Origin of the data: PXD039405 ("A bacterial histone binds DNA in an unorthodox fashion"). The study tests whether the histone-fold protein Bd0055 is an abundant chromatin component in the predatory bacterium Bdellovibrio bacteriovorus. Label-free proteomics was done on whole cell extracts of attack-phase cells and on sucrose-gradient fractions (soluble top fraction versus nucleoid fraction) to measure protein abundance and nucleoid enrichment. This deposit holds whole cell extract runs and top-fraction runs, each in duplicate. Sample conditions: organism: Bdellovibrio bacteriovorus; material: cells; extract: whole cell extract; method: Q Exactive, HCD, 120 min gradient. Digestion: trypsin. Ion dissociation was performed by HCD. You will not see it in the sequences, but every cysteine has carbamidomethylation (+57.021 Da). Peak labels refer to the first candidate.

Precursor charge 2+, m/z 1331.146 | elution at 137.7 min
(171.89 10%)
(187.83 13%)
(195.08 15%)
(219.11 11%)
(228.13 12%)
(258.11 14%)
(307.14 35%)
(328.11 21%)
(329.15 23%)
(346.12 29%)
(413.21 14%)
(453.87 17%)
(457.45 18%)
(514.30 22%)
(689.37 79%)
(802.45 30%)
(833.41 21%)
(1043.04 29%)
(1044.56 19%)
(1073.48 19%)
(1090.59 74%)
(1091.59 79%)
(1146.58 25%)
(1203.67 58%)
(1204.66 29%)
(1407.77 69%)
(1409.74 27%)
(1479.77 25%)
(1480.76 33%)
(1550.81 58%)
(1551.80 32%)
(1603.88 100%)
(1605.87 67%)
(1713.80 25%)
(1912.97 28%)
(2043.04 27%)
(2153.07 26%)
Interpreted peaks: 307.14 = y2 +CK | 833.41 = y7 | 1203.67 = y11 | 1479.77 = y13 +FE | 1550.81 = y14 +A | 1912.97 = y17 +AQY | 219.11 = b2 +AF | 2153.07 = y19-NH3 | 1480.76 = y13 isotope
Proposed peptide: AFSSVQEAQYAFETGLVDLQAVCK (0.90)
Modifications: only the fixed ones; Molecular formula: C118H181N29O39S; Calculated monoisotopic mass: 2660.2792 Da; Matched intensity: 24%; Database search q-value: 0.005; Measured neutral mass: 2660.277 Da; Order not fixed by the main ion series: A1-F2, S3-E7, A8-Y10, F12-E13, T14-V17, D18-V22, C23-K24